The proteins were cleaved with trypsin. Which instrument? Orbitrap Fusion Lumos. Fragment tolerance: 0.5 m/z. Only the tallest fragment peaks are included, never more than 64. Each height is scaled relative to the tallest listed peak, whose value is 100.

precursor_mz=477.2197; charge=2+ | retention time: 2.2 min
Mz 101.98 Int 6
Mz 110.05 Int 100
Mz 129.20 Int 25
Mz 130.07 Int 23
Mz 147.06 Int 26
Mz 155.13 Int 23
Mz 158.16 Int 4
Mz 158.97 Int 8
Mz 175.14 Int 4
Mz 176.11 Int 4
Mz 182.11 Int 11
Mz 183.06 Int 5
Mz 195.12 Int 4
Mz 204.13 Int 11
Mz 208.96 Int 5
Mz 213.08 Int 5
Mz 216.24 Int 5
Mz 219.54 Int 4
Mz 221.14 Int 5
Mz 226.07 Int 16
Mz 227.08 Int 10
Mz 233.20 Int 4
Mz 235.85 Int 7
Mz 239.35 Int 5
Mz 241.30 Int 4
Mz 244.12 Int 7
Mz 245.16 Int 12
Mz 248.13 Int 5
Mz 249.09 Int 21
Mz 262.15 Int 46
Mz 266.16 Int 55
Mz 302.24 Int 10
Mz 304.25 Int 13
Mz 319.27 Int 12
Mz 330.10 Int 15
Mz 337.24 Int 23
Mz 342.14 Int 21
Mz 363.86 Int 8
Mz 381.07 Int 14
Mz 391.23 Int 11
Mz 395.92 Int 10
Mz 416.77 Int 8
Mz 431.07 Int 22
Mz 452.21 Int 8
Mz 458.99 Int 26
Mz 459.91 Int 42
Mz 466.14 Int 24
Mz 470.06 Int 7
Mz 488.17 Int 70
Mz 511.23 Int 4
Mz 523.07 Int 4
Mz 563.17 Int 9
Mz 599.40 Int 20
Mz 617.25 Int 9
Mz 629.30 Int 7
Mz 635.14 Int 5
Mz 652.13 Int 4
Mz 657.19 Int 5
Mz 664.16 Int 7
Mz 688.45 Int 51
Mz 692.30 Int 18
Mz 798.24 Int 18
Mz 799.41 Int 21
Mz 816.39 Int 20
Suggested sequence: HQAEPEDK (99%)
PTMs: none; Formula: C39H60N12O16; Calculated mass: 952.4250 Da; Explained intensity: 44%; Bonds covered: 7 of 7; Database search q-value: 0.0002; Stretches of unproven order: none
Fragment annotation:
Mz 101.98 Int 6 ?
Mz 110.05 Int 100 ?
Mz 129.20 Int 25 y1-H2O
Mz 130.07 Int 23 ?
Mz 147.06 Int 26 y1
Mz 155.13 Int 23 ?
Mz 158.16 Int 4 ?
Mz 158.97 Int 8 ?
Mz 175.14 Int 4 ?
Mz 176.11 Int 4 ?
Mz 182.11 Int 11 ?
Mz 183.06 Int 5 ?
Mz 195.12 Int 4 ?
Mz 204.13 Int 11 ?
Mz 208.96 Int 5 ?
Mz 213.08 Int 5 ?
Mz 216.24 Int 5 ?
Mz 219.54 Int 4 ?
Mz 221.14 Int 5 ?
Mz 226.07 Int 16 ?
Mz 227.08 Int 10 ?
Mz 233.20 Int 4 ?
Mz 235.85 Int 7 ?
Mz 239.35 Int 5 ?
Mz 241.30 Int 4 ?
Mz 244.12 Int 7 y2-H2O
Mz 245.16 Int 12 ?
Mz 248.13 Int 5 b2-H2O
Mz 249.09 Int 21 b2-NH3
Mz 262.15 Int 46 y2
Mz 266.16 Int 55 b2
Mz 302.24 Int 10 ?
Mz 304.25 Int 13 ?
Mz 319.27 Int 12 b3-H2O
Mz 330.10 Int 15 ?
Mz 337.24 Int 23 b3
Mz 342.14 Int 21 ?
Mz 363.86 Int 8 ?
Mz 381.07 Int 14 ?
Mz 391.23 Int 11 y3
Mz 395.92 Int 10 ?
Mz 416.77 Int 8 ?
Mz 431.07 Int 22 ?
Mz 452.21 Int 8 ?
Mz 458.99 Int 26 ?
Mz 459.91 Int 42 ?
Mz 466.14 Int 24 b4
Mz 470.06 Int 7 ?
Mz 488.17 Int 70 y4
Mz 511.23 Int 4 ?
Mz 523.07 Int 4 ?
Mz 563.17 Int 9 b5
Mz 599.40 Int 20 ?
Mz 617.25 Int 9 y5
Mz 629.30 Int 7 ?
Mz 635.14 Int 5 ?
Mz 652.13 Int 4 ?
Mz 657.19 Int 5 ?
Mz 664.16 Int 7 ?
Mz 688.45 Int 51 y6
Mz 692.30 Int 18 b6
Mz 798.24 Int 18 ?
Mz 799.41 Int 21 y7-NH3
Mz 816.39 Int 20 y7